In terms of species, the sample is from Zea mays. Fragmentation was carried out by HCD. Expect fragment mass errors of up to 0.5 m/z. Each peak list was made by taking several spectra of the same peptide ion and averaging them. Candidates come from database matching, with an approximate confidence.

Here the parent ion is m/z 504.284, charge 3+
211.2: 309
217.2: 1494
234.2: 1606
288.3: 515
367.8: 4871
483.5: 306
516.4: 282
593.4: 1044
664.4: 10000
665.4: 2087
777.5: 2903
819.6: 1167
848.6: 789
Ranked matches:
  RVDLHLLPFDASK, probability 0.90
Modified residues: none; Formula: C69H111N19O19; Calculated monoisotopic mass: 1509.8304 Da; Cleavages seen: 3 of 12
Explained peaks:
- y2, 234.2
- y6, 664.4
- y7, 777.5
- b6++, 367.8
- y2-NH3, 217.2
- y3-NH3, 288.3
- a5, 593.4
- a7, 819.6
- y6 isotope, 665.4